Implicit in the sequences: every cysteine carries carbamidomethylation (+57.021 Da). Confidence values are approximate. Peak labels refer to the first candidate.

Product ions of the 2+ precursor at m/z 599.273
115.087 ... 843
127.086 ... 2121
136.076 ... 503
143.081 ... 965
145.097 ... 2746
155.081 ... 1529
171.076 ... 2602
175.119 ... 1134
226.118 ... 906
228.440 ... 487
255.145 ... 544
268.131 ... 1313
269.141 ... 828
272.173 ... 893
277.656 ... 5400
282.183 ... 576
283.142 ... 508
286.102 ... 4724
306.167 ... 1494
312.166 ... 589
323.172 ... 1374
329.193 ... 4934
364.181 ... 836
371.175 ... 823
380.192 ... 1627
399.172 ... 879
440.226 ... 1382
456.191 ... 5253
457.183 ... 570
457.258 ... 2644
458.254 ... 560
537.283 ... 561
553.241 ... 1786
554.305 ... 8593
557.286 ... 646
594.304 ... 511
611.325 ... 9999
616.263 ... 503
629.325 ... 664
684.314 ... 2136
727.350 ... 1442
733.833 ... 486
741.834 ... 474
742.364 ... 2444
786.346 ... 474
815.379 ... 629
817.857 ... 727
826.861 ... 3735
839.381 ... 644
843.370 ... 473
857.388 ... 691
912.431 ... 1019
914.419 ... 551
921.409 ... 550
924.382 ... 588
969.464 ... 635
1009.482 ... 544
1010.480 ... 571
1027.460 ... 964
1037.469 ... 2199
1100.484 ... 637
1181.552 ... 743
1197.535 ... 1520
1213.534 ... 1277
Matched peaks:
| m/z | ion |
|---|---|
| 175.119 | y1 |
| 272.173 | y2 |
| 329.193 | y3 |
| 457.258 | y4 |
| 554.305 | y5 |
| 611.325 | y6 |
| 306.167 | y6++ |
| 742.364 | y7 |
| 857.388 | y8 |
| 914.419 | y9 |
| 255.145 | y2-NH3 |
| 312.166 | y3-NH3 |
| 440.226 | y4-NH3 |
| 537.283 | y5-NH3 |
| 594.304 | y6-NH3 |
| 839.381 | y8-H2O |
| 1197.535 | precursor |
| 283.142 | internal-GPQ |
| 380.192 | internal-PQGP |
Sequence: GEPGDMGPQGPR
Confidence: fairly confident, 90%
Other candidates: -
Intensity explained: 41% | Bonds covered: 9 of 11 | Protein's organism: Rattus norvegicus

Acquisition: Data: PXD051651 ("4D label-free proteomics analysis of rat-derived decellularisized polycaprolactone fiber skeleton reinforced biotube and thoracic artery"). organism=Rattus norvegicus. Sample conditions: material: decellularized polycaprolactone fiber reinforced biotube. Peptides were produced with trypsin as the protease. Fragmentation: HCD; instrument: Orbitrap Fusion.